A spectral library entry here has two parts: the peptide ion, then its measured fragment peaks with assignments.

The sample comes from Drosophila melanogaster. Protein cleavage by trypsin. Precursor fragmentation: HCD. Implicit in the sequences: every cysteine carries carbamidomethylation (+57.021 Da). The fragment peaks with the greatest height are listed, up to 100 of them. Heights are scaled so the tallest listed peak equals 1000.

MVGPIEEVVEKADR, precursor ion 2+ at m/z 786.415
pico 101.072 intens. 14
pico 104.054 intens. 13 = immonium M
pico 110.072 intens. 19
pico 120.081 intens. 49
pico 127.087 intens. 16
pico 129.103 intens. 73
pico 130.087 intens. 13
pico 136.077 intens. 27
pico 147.114 intens. 12
pico 155.082 intens. 45
pico 158.093 intens. 12 = y1-NH3
pico 158.101 intens. 22
pico 159.093 intens. 15
pico 166.062 intens. 19
pico 169.098 intens. 11
pico 175.120 intens. 81 = y1
pico 183.150 intens. 37
pico 187.145 intens. 11
pico 197.129 intens. 11
pico 200.141 intens. 12
pico 203.122 intens. 88 = a2
pico 209.558 intens. 10
pico 209.569 intens. 46
pico 209.584 intens. 160
pico 209.594 intens. 66
pico 209.603 intens. 39
pico 209.613 intens. 16
pico 211.146 intens. 13
pico 215.140 intens. 27
pico 216.098 intens. 11
pico 221.129 intens. 12
pico 227.104 intens. 19
pico 231.117 intens. 24 = b2
pico 235.120 intens. 11
pico 240.172 intens. 23
pico 242.151 intens. 13
pico 243.135 intens. 16
pico 249.124 intens. 10
pico 249.161 intens. 11
pico 268.167 intens. 20 = int GPI
pico 279.146 intens. 12
pico 283.141 intens. 20
pico 288.139 intens. 11 = b3
pico 290.147 intens. 11 = y2
pico 303.397 intens. 55
pico 322.190 intens. 14
pico 340.188 intens. 25 = int PIE
pico 361.185 intens. 23 = y3
pico 397.210 intens. 17 = int GPIE
pico 454.255 intens. 11
pico 486.295 intens. 11
pico 489.280 intens. 24 = y4
pico 526.255 intens. 10
pico 537.777 intens. 13 = y9^2
pico 541.275 intens. 33
pico 558.302 intens. 1000
pico 618.325 intens. 43 = y5
pico 625.320 intens. 12
pico 632.267 intens. 16
pico 638.374 intens. 14
pico 642.847 intens. 36 = y11^2
pico 671.357 intens. 122 = y12^2
pico 717.392 intens. 70 = y6
pico 720.892 intens. 15 = y13^2
pico 724.388 intens. 12
pico 743.384 intens. 37
pico 769.392 intens. 20
pico 816.463 intens. 64 = y7
pico 833.966 intens. 10
pico 936.984 intens. 21
pico 945.505 intens. 70 = y8
pico 993.561 intens. 17
pico 994.565 intens. 19
pico 1014.538 intens. 15
pico 1074.549 intens. 111 = y9
pico 1187.629 intens. 26 = y10
pico 1194.652 intens. 12
pico 1197.589 intens. 11
pico 1198.661 intens. 60
pico 1226.663 intens. 12
pico 1227.667 intens. 13
pico 1228.662 intens. 16
pico 1284.681 intens. 25 = y11
pico 1341.707 intens. 74 = y12
Conf.: firm

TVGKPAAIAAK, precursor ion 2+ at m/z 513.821
pico 101.072 intens. 43
pico 104.054 intens. 30
pico 110.072 intens. 82
pico 112.088 intens. 41
pico 116.072 intens. 32
pico 121.327 intens. 24
pico 129.066 intens. 28
pico 129.098 intens. 55
pico 129.103 intens. 782 = y1-H2O
pico 130.087 intens. 108 = y1-NH3
pico 131.701 intens. 26
pico 136.076 intens. 471
pico 141.103 intens. 36
pico 143.118 intens. 112
pico 147.045 intens. 47
pico 147.113 intens. 187 = y1
pico 153.185 intens. 36
pico 166.395 intens. 24
pico 169.098 intens. 47
pico 171.114 intens. 36
pico 173.129 intens. 434 = a2
pico 175.120 intens. 164
pico 181.098 intens. 115
pico 186.088 intens. 28
pico 186.125 intens. 416
pico 197.129 intens. 55
pico 200.140 intens. 54 = y2-H2O
pico 201.124 intens. 140 = b2
pico 201.742 intens. 26
pico 209.093 intens. 29
pico 209.105 intens. 46
pico 209.675 intens. 28
pico 209.684 intens. 23
pico 209.688 intens. 29
pico 209.705 intens. 804
pico 209.717 intens. 48
pico 210.026 intens. 44
pico 210.080 intens. 1000
pico 210.359 intens. 26
pico 214.119 intens. 39
pico 215.140 intens. 42
pico 218.151 intens. 75 = y2
pico 232.062 intens. 77
pico 240.135 intens. 55 = b3-H2O
pico 244.167 intens. 138
pico 248.457 intens. 30
pico 258.145 intens. 59 = b3
pico 259.637 intens. 24
pico 270.146 intens. 33
pico 272.173 intens. 53
pico 286.153 intens. 42
pico 288.204 intens. 62
pico 289.188 intens. 31 = y3
pico 292.129 intens. 49
pico 303.178 intens. 34
pico 303.388 intens. 97
pico 303.410 intens. 120
pico 304.066 intens. 67
pico 345.136 intens. 26
pico 353.219 intens. 66 = int PAAI
pico 367.198 intens. 51
pico 375.181 intens. 30
pico 382.174 intens. 32
pico 402.273 intens. 27 = y4
pico 424.259 intens. 47 = int PAAIA
pico 432.223 intens. 28
pico 488.140 intens. 28
pico 495.295 intens. 37 = int PAAIAA
pico 591.268 intens. 39
pico 603.312 intens. 29
pico 609.375 intens. 30
pico 615.350 intens. 50
pico 641.401 intens. 478 = y7
pico 702.380 intens. 42
pico 736.345 intens. 35
pico 754.708 intens. 31
pico 765.391 intens. 73
pico 793.657 intens. 30
pico 795.400 intens. 43
pico 799.526 intens. 30
pico 811.363 intens. 62
pico 817.439 intens. 527
pico 826.517 intens. 256 = y9
pico 836.387 intens. 36
pico 857.479 intens. 42
pico 933.447 intens. 71
Conf.: firm

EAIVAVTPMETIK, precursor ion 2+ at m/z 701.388
pico 104.054 intens. 79 = immonium M
pico 110.072 intens. 79
pico 120.081 intens. 127
pico 129.103 intens. 273 = y1-H2O
pico 130.087 intens. 44 = y1-NH3
pico 132.102 intens. 45
pico 136.076 intens. 96
pico 143.118 intens. 71 = int VA-CO
pico 147.113 intens. 159 = y1
pico 155.082 intens. 90
pico 157.134 intens. 45 = int AI-CO
pico 171.113 intens. 145 = int VA
pico 173.093 intens. 242 = a2
pico 173.129 intens. 55 = int VT-CO
pico 175.120 intens. 51
pico 183.077 intens. 154 = b2-H2O
pico 185.129 intens. 60 = int AI
pico 185.166 intens. 229 = int IV-CO
pico 187.072 intens. 91
pico 199.181 intens. 61
pico 201.088 intens. 958 = b2
pico 201.124 intens. 107 = int VT
pico 203.140 intens. 90
pico 213.161 intens. 174 = int IV
pico 215.140 intens. 48 = int TI
pico 217.138 intens. 188
pico 227.103 intens. 45
pico 229.119 intens. 110
pico 244.094 intens. 46
pico 244.130 intens. 122
pico 257.125 intens. 48
pico 268.166 intens. 150
pico 272.125 intens. 1000
pico 272.161 intens. 56 = int AVT
pico 277.119 intens. 52
pico 284.198 intens. 84 = int AIV
pico 286.177 intens. 57 = a3
pico 296.161 intens. 191 = b3-H2O
pico 300.156 intens. 236
pico 302.118 intens. 52
pico 303.396 intens. 177
pico 314.172 intens. 503 = b3
pico 318.167 intens. 54
pico 328.186 intens. 91
pico 339.204 intens. 51
pico 340.188 intens. 64
pico 343.163 intens. 49
pico 347.194 intens. 59
pico 357.215 intens. 119
pico 358.144 intens. 120 = int PME
pico 359.121 intens. 168
pico 361.246 intens. 141 = y3
pico 367.234 intens. 135
pico 371.194 intens. 172
pico 385.210 intens. 166
pico 385.246 intens. 69 = a4
pico 387.151 intens. 83
pico 395.231 intens. 150 = b4-H2O
pico 413.241 intens. 135 = b4
pico 424.252 intens. 57
pico 425.255 intens. 57
pico 427.262 intens. 46
pico 430.193 intens. 82
pico 441.183 intens. 117
pico 456.282 intens. 75 = a5
pico 458.189 intens. 229
pico 466.268 intens. 99 = b5-H2O
pico 472.206 intens. 53
pico 482.227 intens. 58
pico 484.280 intens. 97 = b5
pico 490.288 intens. 116 = y4
pico 500.237 intens. 46
pico 526.252 intens. 48
pico 538.340 intens. 43
pico 543.279 intens. 62
pico 554.267 intens. 54
pico 560.240 intens. 53
pico 571.275 intens. 124
pico 584.313 intens. 58
pico 616.313 intens. 109
pico 655.359 intens. 66
pico 673.325 intens. 48
pico 692.408 intens. 46
pico 718.383 intens. 631 = y6
pico 768.444 intens. 47
pico 775.403 intens. 60
pico 801.421 intens. 46 = y7-H2O
pico 817.424 intens. 90
pico 819.430 intens. 542 = y7
pico 839.489 intens. 92
pico 900.491 intens. 46 = y8-H2O
pico 918.500 intens. 444 = y8
pico 930.506 intens. 51
pico 971.527 intens. 80 = y9-H2O
pico 989.537 intens. 715 = y9
pico 1070.578 intens. 47
pico 1085.543 intens. 47
pico 1088.608 intens. 390 = y10
pico 1134.562 intens. 54
pico 1157.585 intens. 110
Conf.: firm

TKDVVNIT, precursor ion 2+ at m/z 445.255
pico 101.072 intens. 47
pico 102.056 intens. 304 = y1-H2O
pico 102.092 intens. 43
pico 104.054 intens. 74
pico 110.072 intens. 442
pico 113.108 intens. 42
pico 120.061 intens. 37
pico 120.066 intens. 1000 = y1
pico 120.082 intens. 320
pico 127.087 intens. 51
pico 129.103 intens. 650
pico 130.087 intens. 116
pico 136.076 intens. 122
pico 142.087 intens. 50
pico 143.119 intens. 58
pico 147.113 intens. 153
pico 155.118 intens. 49
pico 158.093 intens. 42
pico 173.129 intens. 79
pico 175.120 intens. 97
pico 183.114 intens. 102
pico 187.109 intens. 265
pico 199.109 intens. 36
pico 199.181 intens. 36
pico 200.140 intens. 278
pico 201.124 intens. 251
pico 210.026 intens. 63
pico 210.298 intens. 461
pico 212.140 intens. 38 = b2-H2O
pico 214.119 intens. 128
pico 215.104 intens. 186
pico 215.140 intens. 119 = y2-H2O
pico 228.135 intens. 148
pico 229.119 intens. 51
pico 230.151 intens. 170 = b2
pico 232.141 intens. 44
pico 233.150 intens. 178 = y2
pico 233.166 intens. 74
pico 244.167 intens. 57
pico 257.643 intens. 52
pico 258.164 intens. 58
pico 266.162 intens. 54
pico 282.146 intens. 45
pico 282.182 intens. 49
pico 291.675 intens. 38
pico 296.173 intens. 54
pico 303.401 intens. 132
pico 306.672 intens. 53
pico 312.157 intens. 39
pico 314.188 intens. 186
pico 320.186 intens. 55
pico 320.670 intens. 83 = b6-NH3^2
pico 327.167 intens. 119 = b3-H2O
pico 327.203 intens. 36 = int VNI
pico 329.184 intens. 91 = b6^2
pico 345.178 intens. 193 = b3
pico 371.192 intens. 111
pico 397.174 intens. 37
pico 415.215 intens. 183
pico 416.252 intens. 69
pico 417.145 intens. 45
pico 426.238 intens. 93 = b4-H2O
pico 428.215 intens. 97 = int DVVN
pico 442.196 intens. 121
pico 442.266 intens. 42 = int KDVV
pico 470.263 intens. 71
pico 494.233 intens. 41
pico 496.243 intens. 56
pico 515.321 intens. 59 = a5
pico 523.301 intens. 48
pico 525.304 intens. 41 = b5-H2O
pico 535.290 intens. 41
pico 541.263 intens. 243
pico 543.316 intens. 283 = b5
pico 553.302 intens. 52
pico 558.290 intens. 95
pico 567.280 intens. 59
pico 584.305 intens. 46
pico 601.328 intens. 40
pico 612.337 intens. 64
pico 617.351 intens. 47
pico 622.323 intens. 79
pico 625.337 intens. 37
pico 629.364 intens. 51 = a6
pico 631.326 intens. 42
pico 639.352 intens. 45 = b6-H2O
pico 640.333 intens. 362 = b6-NH3
pico 652.344 intens. 56
pico 653.364 intens. 36
pico 654.349 intens. 62
pico 657.360 intens. 656 = b6
pico 660.396 intens. 97
pico 661.367 intens. 171
pico 671.376 intens. 85
pico 680.353 intens. 70
pico 704.360 intens. 42
pico 742.449 intens. 45 = a7
pico 753.422 intens. 56 = b7-NH3
pico 770.444 intens. 161 = b7
pico 777.385 intens. 53
Conf.: good

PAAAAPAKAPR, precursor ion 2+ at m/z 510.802
pico 110.658 intens. 56
pico 115.088 intens. 60
pico 120.081 intens. 58
pico 122.140 intens. 53
pico 126.982 intens. 53
pico 129.103 intens. 216
pico 130.087 intens. 70
pico 136.076 intens. 557
pico 141.103 intens. 127 = a2
pico 147.114 intens. 221
pico 164.722 intens. 66
pico 169.098 intens. 218 = b2
pico 172.789 intens. 58
pico 173.130 intens. 54
pico 174.290 intens. 56
pico 175.054 intens. 78
pico 175.120 intens. 145 = y1
pico 183.077 intens. 78
pico 200.767 intens. 70
pico 203.049 intens. 65
pico 210.987 intens. 63
pico 210.997 intens. 264
pico 211.012 intens. 1000
pico 211.023 intens. 265
pico 211.032 intens. 272
pico 211.041 intens. 169
pico 211.049 intens. 115
pico 222.845 intens. 49
pico 240.135 intens. 202 = b3
pico 245.078 intens. 100
pico 247.556 intens. 51
pico 248.089 intens. 69
pico 260.198 intens. 67
pico 283.178 intens. 69 = a4
pico 285.355 intens. 51
pico 303.404 intens. 342
pico 310.177 intens. 94
pico 311.173 intens. 204 = b4
pico 324.391 intens. 70
pico 354.349 intens. 60
pico 355.153 intens. 55
pico 373.456 intens. 57
pico 382.210 intens. 62 = b5
pico 395.205 intens. 340
pico 416.278 intens. 69
pico 446.100 intens. 53
pico 446.238 intens. 76
pico 530.562 intens. 60
pico 575.280 intens. 127
pico 613.505 intens. 57
pico 615.756 intens. 57
pico 639.396 intens. 503 = y6
pico 704.322 intens. 62
pico 710.436 intens. 163 = y7
pico 781.475 intens. 136 = y8
pico 852.508 intens. 236 = y9
pico 923.543 intens. 78 = y10
Conf.: firm